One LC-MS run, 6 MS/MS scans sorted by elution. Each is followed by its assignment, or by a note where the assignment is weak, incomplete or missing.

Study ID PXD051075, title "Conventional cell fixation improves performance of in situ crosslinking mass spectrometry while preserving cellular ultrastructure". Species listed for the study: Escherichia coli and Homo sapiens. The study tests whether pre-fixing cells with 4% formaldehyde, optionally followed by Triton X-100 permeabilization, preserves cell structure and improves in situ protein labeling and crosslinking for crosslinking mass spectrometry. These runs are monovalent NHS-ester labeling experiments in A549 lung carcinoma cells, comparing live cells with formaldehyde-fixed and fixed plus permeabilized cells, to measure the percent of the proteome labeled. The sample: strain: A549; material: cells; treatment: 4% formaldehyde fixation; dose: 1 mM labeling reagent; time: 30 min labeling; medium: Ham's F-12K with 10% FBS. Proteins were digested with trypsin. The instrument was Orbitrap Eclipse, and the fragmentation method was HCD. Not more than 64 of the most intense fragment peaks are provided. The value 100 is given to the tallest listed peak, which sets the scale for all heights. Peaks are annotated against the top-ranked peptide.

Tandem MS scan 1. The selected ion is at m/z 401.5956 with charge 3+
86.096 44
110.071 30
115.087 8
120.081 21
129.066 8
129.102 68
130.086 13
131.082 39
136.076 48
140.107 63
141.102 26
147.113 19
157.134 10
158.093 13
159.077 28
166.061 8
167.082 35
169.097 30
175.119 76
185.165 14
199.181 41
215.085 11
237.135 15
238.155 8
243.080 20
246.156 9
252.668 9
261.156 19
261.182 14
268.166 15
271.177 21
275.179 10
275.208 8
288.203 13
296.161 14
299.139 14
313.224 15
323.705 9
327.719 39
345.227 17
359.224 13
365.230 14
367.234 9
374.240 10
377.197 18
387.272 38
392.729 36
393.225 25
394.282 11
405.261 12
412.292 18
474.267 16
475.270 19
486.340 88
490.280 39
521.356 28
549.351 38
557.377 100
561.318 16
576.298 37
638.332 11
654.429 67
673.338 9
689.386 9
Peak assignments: 175.119 = y1; 288.203 = y2; 387.272 = y3; 486.340 = y4; 557.377 = y5; 654.429 = y6; 327.719 = y6²⁺; 313.224 = b2; 412.292 = b3; 549.351 = b4; 275.179 = b4²⁺; 323.705 = b5²⁺; 359.224 = b6²⁺; 158.093 = y1-NH3; 271.177 = y2-NH3; 394.282 = b3-H2O; 521.356 = a4; 141.102 = internal PA-CO; 169.097 = internal PA; 237.135 = internal VH; 268.166 = internal PAV; 367.234 = internal PAVV; 86.096 = immonium L/I; 110.071 = immonium H
Putative peptide: KK(+56.03)VHPAVVIR (moderate, 70%); else K(+56.03)KVHPAVVIR (very low, 10%); else (+56.03)-KKVHPAVVIR (very low, 5%)
The site of the modification is ambiguous.

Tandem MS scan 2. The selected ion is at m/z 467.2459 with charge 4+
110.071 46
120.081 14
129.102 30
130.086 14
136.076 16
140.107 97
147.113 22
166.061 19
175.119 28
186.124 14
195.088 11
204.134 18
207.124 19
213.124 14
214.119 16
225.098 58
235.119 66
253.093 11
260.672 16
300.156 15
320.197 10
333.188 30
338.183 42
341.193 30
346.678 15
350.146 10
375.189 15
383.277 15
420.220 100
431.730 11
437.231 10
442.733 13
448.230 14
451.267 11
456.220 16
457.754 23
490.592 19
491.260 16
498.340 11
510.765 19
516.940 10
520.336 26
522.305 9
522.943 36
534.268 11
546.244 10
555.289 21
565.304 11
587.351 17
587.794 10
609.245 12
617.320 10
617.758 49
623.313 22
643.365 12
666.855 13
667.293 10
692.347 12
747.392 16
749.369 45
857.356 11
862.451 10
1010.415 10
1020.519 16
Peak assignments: 147.113 = y1; 204.134 = y2; 341.193 = y3; 456.220 = y4; 555.289 = y5; 692.347 = y6; 346.678 = y6²⁺; 749.369 = y7; 375.189 = y7²⁺; 862.451 = y8; 431.730 = y8²⁺; 1020.519 = y10; 510.765 = y10²⁺; 617.320 = y12²⁺; 666.855 = y13²⁺; 490.592 = y14³⁺; 522.943 = y15³⁺; 300.156 = b2; 534.268 = b4; 129.102 = y1-H2O; 130.086 = y1-NH3; 186.124 = y2-H2O; 448.230 = internal PHVN; 110.071 = immonium H
Putative peptide: DK(+56.03)PHVNVGTIGHVDHGK (high, 90%)
Mass error: +0.1 ppm
Order not shown by the fragments: D1-K2, N6-V7, G8-T9

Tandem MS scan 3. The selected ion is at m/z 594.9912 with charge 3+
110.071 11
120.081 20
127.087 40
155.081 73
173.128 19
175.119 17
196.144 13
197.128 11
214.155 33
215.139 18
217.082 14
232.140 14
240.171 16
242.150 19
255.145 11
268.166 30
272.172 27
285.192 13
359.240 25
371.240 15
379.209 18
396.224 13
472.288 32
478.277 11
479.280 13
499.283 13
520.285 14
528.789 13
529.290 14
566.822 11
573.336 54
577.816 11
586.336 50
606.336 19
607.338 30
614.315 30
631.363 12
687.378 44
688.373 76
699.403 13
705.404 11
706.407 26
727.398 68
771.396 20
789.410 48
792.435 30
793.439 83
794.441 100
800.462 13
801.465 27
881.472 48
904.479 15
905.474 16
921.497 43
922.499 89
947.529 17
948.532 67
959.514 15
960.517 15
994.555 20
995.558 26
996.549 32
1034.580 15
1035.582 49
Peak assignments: 175.119 = y1; 272.172 = y2; 371.240 = y3; 472.288 = y4; 573.336 = y5; 789.410 = y7; 959.514 = y9; 528.789 = y10²⁺; 242.150 = b2; 499.283 = b4; 614.315 = b5; 727.398 = b6; 881.472 = b8; 994.555 = b9; 255.145 = y2-NH3; 771.396 = y7-H2O; 214.155 = a2; 699.403 = a6; 268.166 = internal IPG; 529.290 = y10²⁺ M+1; 960.517 = y9 M+1
Putative peptide: K(+56.03)GEKDIPGLTDTTVPR (moderate, 75%); else KGEK(+56.03)DIPGLTDTTVPR (very low, 15%)
The site of the modification is ambiguous.

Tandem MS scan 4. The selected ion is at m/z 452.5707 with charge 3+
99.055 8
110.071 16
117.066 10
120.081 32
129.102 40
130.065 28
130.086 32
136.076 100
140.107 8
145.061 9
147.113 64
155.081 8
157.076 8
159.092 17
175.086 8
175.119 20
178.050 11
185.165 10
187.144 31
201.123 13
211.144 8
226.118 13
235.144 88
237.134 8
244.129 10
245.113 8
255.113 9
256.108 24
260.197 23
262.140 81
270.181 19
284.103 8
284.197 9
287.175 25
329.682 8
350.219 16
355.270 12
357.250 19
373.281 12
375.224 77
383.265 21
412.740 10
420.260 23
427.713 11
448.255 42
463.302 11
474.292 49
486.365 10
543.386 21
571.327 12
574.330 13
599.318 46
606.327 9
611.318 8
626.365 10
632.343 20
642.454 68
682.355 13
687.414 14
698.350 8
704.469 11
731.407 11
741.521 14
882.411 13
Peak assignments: 147.113 = y1; 262.140 = y2; 375.224 = y3; 474.292 = y4; 731.407 = y6; 606.327 = y9²⁺; 145.061 = b2; 882.411 = b7; 129.102 = y1-H2O; 130.086 = y1-NH3; 244.129 = y2-H2O; 245.113 = y2-NH3; 117.066 = a2; 120.081 = immonium F; 136.076 = immonium Y; 159.092 = immonium W
Putative peptide: GSFK(+42.01)YAWVLDK (moderate, 80%)

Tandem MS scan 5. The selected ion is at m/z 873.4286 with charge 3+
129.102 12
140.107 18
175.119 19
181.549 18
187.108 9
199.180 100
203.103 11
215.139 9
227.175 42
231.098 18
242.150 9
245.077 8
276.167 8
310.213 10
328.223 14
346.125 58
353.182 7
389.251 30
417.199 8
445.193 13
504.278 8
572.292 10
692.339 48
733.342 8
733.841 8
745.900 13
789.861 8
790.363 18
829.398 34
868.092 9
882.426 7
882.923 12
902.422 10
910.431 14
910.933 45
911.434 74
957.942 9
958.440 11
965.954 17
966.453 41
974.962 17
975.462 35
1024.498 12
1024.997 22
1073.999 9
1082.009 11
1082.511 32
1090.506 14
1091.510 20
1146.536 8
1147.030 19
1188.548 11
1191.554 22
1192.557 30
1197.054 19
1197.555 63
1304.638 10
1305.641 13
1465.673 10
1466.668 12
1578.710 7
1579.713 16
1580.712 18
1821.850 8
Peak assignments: 175.119 = y1; 276.167 = y2; 389.251 = y3; 504.278 = y4; 692.339 = y6; 829.398 = y7; 1090.506 = y9; 1191.554 = y10; 1304.638 = y11; 1578.710 = y13; 789.861 = y13²⁺; 910.431 = y15²⁺; 227.175 = b2; 328.223 = b3; 572.292 = b5; 965.954 = y16-NH3²⁺; 310.213 = b3-H2O; 199.180 = a2; 346.125 = internal TED; 445.193 = internal TEDV; 1192.557 = y10 M+1; 1305.641 = y11 M+1
Putative peptide: LITEDVQGK(+56.03)NC(+57.02)LTNFHGMDLTR (high, 90%)
Mass error: +0.4 ppm
Order not shown by the fragments: E4-D5, V6-Q7, G8-K9, N10-C11, N14-F15, G17-M18

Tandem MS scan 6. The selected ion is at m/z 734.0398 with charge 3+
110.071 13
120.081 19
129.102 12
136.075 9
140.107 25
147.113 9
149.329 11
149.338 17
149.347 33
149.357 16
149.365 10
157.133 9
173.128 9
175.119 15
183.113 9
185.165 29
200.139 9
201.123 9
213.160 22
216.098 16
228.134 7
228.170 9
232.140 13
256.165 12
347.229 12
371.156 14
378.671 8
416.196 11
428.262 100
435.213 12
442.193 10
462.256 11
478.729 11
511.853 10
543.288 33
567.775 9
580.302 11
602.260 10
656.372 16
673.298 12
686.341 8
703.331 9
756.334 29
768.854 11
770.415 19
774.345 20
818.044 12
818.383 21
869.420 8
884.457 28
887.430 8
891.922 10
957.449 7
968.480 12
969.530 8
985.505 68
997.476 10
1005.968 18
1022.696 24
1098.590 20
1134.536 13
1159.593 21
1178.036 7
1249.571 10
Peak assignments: 175.119 = y1; 232.140 = y2; 428.262 = y4; 543.288 = y5; 656.372 = y6; 770.415 = y7; 884.457 = y8; 985.505 = y9; 1098.590 = y10; 256.165 = b2; 416.196 = b3; 602.260 = b5; 673.298 = b6; 774.345 = b7; 887.430 = b8; 968.480 = y9-NH3; 756.334 = b7-H2O; 378.671 = b7-H2O²⁺; 869.420 = b8-H2O; 435.213 = b8-H2O²⁺; 478.729 = b9-H2O²⁺; 157.133 = a1; 228.170 = a2; 173.128 = internal LS-CO; 183.113 = internal LS-H2O; 200.139 = internal NI-CO; 201.123 = internal LS; 216.098 = internal SQ; 228.134 = internal NI
Putative peptide: K(+56.03)AC(+57.02)ADATLSQITNNIDPVGR (moderate, 65%); else (+56.03)-KAC(+57.02)ADATLSQITNNIDPVGR (very low, 20%)
The site of the modification is ambiguous.